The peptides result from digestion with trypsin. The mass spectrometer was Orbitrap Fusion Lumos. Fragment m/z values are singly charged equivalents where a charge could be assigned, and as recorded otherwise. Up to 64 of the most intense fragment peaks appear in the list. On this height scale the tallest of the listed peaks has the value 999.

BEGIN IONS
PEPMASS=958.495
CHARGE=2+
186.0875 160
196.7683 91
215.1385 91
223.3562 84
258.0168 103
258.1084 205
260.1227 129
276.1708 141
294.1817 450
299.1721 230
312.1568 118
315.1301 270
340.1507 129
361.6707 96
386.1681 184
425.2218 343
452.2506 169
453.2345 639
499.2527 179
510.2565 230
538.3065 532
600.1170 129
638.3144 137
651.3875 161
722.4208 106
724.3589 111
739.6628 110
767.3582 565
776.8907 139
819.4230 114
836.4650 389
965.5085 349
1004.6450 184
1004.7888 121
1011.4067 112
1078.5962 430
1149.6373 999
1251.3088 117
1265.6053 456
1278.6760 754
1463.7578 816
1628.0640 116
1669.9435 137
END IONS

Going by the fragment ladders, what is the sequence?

Taking the precursor at m/z 958.495 with its charge of 2+, we get a neutral mass of 1914.975 Da.

y ions read from the C-terminal end; the starting point is water plus a proton (19.018):
y2 294.1817: +275.1639 = tentatively F + K, order unknown
y3 425.2218: +131.0401 = M
y4 538.3065: +113.0847 = L/I
y5 651.3875: +113.0810 = L/I
y6 722.4208: +71.0333 = A
y7 836.4650: +114.0442 = N
y8 965.5085: +129.0435 = E
y9 1078.5962: +113.0877 = L/I
y10 1149.6373: +71.0411 = A
y11 1278.6760: +129.0387 = E
y13 1463.7578: +185.0818 = tentatively A + N, or G + Q, order unknown
From: last y ion; to: whole peptide (MH+); difference: 452.22 = a gap, left open

The b series goes from the N-terminus, and its starting value is a proton (1.007):
b? 340.1507: +339.1434 = a gap, left open
b? 453.2345: +113.0838 = L/I
b? 510.2565: +57.0220 = G
b? 638.3144: +128.0579 = Q
b? 767.3582: +129.0438 = E
b? 1265.6053: +498.2471 = a gap, left open

Combined: <339.1434>LGQEALENALLM<275.1639>. These steps give only the mass of each gap. Leu and Ile weigh the same, so both are written L.

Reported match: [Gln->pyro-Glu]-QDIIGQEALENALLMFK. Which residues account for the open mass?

[Gln->pyro-Glu]-QDI weighs 339.143, for the gap of 339.1434.
FK weighs 275.163, for the gap of 275.1639.
Calculated mass 1914.976 Da; observed 1914.975 Da.

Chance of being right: 99%
Labelled peaks:
y10	1149.6373
y13	1463.7578
y11	1278.6760
b4	453.2345
b7	767.3582
y4	538.3065
b12	1265.6053
y2	294.1817
y9	1078.5962
y7	836.4650
y8	965.5085
y3	425.2218
int. GQE	315.1301
int. IGQ	299.1721
b5	510.2565
int. QE	258.1084
int. GQEA	386.1681
y5	651.3875
int. GQ	186.0875
y2-H2O	276.1708
b6	638.3144
b3	340.1507
a3	312.1568
y6	722.4208